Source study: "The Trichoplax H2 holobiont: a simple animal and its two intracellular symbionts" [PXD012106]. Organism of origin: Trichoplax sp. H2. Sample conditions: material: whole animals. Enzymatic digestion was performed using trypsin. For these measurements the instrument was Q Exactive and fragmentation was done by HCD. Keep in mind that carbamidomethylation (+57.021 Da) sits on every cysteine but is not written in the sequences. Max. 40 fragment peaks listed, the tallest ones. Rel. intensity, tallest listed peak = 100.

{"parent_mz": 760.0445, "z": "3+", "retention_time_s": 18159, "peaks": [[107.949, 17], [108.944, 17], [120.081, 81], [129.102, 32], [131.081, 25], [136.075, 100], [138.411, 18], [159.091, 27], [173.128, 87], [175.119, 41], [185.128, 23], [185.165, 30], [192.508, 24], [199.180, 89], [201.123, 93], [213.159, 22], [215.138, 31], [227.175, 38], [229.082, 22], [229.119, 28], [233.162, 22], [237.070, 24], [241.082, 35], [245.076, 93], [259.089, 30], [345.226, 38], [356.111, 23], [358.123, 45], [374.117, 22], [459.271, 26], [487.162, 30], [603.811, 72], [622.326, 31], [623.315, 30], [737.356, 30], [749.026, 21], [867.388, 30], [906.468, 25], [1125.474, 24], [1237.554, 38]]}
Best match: TVNEALNSVLIEEEDYNGLR (prob. 0.90)
Modified residues: none; Monoisotopic mass: 2277.1125 Da; Error: -0.4 ppm; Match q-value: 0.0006
What each peak is: 136.075 Y immonium; 173.128 a2; 175.119 y1; 201.123 b2; 345.226 y3; 356.111 int(EED-18); 374.117 int(EED); 459.271 y4; 622.326 y5; 737.356 y6; 1237.554 y10